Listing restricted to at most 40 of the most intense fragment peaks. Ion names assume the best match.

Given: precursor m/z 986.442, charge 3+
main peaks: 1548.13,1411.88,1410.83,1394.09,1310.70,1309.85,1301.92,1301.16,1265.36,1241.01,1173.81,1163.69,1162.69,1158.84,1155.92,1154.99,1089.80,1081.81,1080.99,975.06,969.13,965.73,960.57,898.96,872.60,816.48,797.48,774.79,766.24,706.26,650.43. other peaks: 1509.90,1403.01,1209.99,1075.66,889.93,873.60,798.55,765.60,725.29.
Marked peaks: 650.43 (y6) | 725.29 (b15^2) | 765.60 (b16-H2O^2) | 774.79 (b16^2) | 797.48 (y7) | 798.55 (y7+i) | 960.57 (y8) | 1075.66 (y9) | 1089.80 (y20^2) | 1154.99 (b22^2) | 1162.69 (y10) | 1163.69 (y10+i) | 1241.01 (b24^2) | 1265.36 (y23^2) | 1309.85 (y11) | 1310.70 (y11+i) | 1410.83 (y12) | 1411.88 (y12+i) | 1509.90 (y13)
Call: ATGQALTHPGGLDTQVTM(ox)SDYFGDSEDK
Confidence: 0.90
Calculated monoisotopic mass: 2956.3033 Da; Intensity explained: 53%; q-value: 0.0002; Precursor neutral mass: 2956.304 Da

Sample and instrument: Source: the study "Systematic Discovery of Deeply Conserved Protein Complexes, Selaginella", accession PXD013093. Organism of origin: Selaginella moellendorffii. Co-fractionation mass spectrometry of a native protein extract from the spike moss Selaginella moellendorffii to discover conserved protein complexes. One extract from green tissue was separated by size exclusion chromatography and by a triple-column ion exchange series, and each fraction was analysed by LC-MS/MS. Peptides were produced with trypsin as the protease. Data acquired on Orbitrap Fusion Lumos. Fragment m/z values are accurate only to about 0.5.